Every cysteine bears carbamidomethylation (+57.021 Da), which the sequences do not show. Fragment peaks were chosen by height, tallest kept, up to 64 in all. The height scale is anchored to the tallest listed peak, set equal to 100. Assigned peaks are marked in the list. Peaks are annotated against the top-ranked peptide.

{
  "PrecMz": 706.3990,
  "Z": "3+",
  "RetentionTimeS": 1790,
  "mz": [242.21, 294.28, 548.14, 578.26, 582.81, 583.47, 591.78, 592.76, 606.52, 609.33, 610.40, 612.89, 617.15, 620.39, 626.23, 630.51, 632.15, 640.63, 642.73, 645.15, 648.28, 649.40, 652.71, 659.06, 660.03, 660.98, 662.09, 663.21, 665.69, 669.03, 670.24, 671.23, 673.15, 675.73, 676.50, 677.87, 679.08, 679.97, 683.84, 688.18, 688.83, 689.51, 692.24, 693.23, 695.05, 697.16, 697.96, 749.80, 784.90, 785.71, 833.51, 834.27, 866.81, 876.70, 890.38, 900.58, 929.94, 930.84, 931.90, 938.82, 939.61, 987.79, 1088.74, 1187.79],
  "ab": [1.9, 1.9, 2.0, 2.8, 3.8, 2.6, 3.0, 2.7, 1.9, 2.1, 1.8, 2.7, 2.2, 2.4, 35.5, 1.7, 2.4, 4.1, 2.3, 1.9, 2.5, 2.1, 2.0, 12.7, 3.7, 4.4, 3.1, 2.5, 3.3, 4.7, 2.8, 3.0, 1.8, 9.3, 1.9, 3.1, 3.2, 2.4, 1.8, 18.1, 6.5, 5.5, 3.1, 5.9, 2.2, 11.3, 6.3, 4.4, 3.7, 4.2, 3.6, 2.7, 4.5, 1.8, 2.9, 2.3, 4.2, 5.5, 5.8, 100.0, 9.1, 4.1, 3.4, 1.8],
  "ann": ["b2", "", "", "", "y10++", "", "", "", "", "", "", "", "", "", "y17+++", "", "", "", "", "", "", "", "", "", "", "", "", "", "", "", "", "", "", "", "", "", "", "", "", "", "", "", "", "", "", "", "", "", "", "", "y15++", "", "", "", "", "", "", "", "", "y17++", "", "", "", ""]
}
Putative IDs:
- IKPIGTLDDGRLELVHNAR | 90%
Modified residues: none; Elemental formula: C92H157N29O28; Mass error: -0.1 ppm; Bond coverage: 3 of 18; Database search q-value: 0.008; Protein: DegV domain-containing protein SAV1425 (SAV1425, P67370); Order taken from the database: I1-K2, P3-I4, G5-D9, G10-R19

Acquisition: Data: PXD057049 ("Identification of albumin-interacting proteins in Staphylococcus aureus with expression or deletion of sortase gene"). The sample was obtained from Staphylococcus aureus. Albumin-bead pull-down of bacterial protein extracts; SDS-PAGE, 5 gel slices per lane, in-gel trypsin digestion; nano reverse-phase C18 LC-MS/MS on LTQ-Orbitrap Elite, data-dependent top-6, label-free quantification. Recorded for this sample: genotype: srtA deletion; treatment: albumin bait; extract: albumin pull-down. Protein cleavage by trypsin. Precursors were fragmented using CID; instrument: LTQ Orbitrap Elite. MS2 resolution: low (0.5 m/z tolerance).